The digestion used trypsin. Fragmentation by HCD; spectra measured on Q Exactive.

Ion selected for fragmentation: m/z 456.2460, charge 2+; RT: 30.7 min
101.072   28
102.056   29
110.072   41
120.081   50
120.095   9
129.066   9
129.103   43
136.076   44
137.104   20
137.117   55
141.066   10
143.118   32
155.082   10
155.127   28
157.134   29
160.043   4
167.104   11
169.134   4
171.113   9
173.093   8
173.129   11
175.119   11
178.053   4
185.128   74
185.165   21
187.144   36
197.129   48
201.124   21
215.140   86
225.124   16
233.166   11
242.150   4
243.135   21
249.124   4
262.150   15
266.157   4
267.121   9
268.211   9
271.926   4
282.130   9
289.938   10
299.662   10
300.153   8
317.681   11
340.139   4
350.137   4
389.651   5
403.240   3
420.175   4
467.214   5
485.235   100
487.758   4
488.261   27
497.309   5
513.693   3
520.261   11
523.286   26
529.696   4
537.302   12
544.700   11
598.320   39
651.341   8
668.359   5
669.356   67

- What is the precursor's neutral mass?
  From (m/z − 1.00728) × 2 we get 910.477 Da.

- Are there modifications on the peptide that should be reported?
  Yes. Modification entry: a heavy SILAC label on R8.

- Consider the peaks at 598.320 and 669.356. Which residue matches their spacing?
  Spacing 71.036 -> alanine (A), residue mass 71.037.

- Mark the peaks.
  {"imm(Q)": 101.072, "a1": 102.056, "y1": 185.128, "a2": 215.140, "b2-H2O": 225.124, "int ALG": 242.150, "b2": 243.135, "y5²⁺": 299.662, "y2": 300.153, "y4": 485.235, "y5": 598.320, "y6-H2O": 651.341, "y6": 669.356}

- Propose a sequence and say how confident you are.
  ELALGQDR(+10) - 0.99

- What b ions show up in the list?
  b2.

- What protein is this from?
  D-dopachrome decarboxylase (DDT, P30046, Homo sapiens), residues 88 to 95 (not unique: other genes encoding it, 1).

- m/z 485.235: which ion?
  m/z 485.235, ion y4, the last 4 residues (GQDR), charge 1+.

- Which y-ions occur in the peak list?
  y1, y2, y4, y5 and y6.